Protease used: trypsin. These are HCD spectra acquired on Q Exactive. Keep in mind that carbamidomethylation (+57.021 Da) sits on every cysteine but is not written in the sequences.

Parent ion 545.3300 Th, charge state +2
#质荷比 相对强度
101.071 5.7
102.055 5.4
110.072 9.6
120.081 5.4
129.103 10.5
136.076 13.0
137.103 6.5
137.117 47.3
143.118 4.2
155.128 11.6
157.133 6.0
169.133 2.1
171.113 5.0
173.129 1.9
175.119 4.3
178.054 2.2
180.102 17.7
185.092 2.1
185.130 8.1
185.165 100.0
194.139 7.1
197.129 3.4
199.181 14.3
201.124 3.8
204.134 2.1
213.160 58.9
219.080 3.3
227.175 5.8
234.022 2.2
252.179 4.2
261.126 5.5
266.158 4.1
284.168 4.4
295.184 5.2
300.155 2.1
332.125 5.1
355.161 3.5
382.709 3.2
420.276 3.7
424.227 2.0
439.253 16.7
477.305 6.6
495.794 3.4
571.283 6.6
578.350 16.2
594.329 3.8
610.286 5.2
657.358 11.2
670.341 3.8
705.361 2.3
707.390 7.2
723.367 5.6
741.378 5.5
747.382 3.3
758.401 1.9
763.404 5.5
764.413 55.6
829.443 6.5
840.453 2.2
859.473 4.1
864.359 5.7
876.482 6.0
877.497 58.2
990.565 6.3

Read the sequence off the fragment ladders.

Since the precursor at m/z 545.3300 has charge 2+, its neutral mass is 1088.645 Da.

y ions, from the C-terminus, starting at water plus a proton (19.018):
y1 155.128: +136.110 = K(+8.01)
y2 284.168: +129.040 = E
y3 420.276: +136.108 = K(+8.01)
y4 477.305: +57.029 = G
y5 578.350: +101.045 = T
y6 707.390: +129.040 = E
y7 764.413: +57.023 = G
y8 877.497: +113.084 = L/I
y9 990.565: +113.068 = L/I
Delta (MH+ - last y): 99.09 = V

The peptide matched here is VLLGETGK(+8.01)EK(+8.01); its mass is calculated as 1088.641 Da. The mass differences alone cannot distinguish L from I.

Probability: 0.99
Marked peaks: 102.055: immonium E, 137.117: y1-H2O, 143.118: internal-LG-CO, 155.128: y1, 171.113: internal-LG, 185.165: a2, 194.139: internal-GK(+8.01), 199.181: internal-LL-CO, 213.160: b2, 227.175: internal-LL, 266.158: y2-H2O, 284.168: y2, 295.184: internal-TGK(+8.01), 300.155: internal-LGE, 382.709: y7(2+), 420.276: y3, 424.227: internal-ETGK(+8.01), 439.253: y8(2+), 477.305: y4, 495.794: y9(2+), 578.350: y5, 707.390: y6, 747.382: y7-NH3, 764.413: y7, 859.473: y8-H2O, 877.497: y8, 990.565: y9